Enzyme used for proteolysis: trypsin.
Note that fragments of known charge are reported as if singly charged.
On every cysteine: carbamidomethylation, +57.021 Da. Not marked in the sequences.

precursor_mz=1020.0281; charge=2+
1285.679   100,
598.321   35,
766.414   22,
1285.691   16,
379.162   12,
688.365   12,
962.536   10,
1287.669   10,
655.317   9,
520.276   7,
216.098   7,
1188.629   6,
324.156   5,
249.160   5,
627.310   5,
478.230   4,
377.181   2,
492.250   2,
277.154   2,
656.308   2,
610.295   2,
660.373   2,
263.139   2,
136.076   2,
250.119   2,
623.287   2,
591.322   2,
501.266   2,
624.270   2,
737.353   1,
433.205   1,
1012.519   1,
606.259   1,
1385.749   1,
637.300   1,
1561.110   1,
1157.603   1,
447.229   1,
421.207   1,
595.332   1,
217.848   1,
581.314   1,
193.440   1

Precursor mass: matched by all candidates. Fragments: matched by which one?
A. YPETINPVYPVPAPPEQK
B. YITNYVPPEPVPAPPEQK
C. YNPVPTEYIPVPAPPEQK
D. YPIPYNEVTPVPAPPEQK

YITNYVPPEPVPAPPEQK, choice B. b and y ion matches: 4 for A, 9 for B, 4 for C and 4 for D.

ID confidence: 99%
What each peak is: 136.076 is imm(Y); 216.098 is internal-TN; 249.160 is a2+; 263.139 is internal-YV; 277.154 is b2+; 324.156 is internal-PPE; 377.181 is internal-NYV; 379.162 is internal-TNY; 421.207 is internal-PPEP; 478.230 is internal-TNYV; 492.250 is b4+; 501.266 is y4+; 520.276 is internal-PPEPV; 598.321 is y5+; 637.300 is b5-H2O+; 655.317 is b5+; 737.353 is b6-NH3+; 766.414 is y7+; 962.536 is y9+; 1188.629 is y11+; 1285.679 is y12+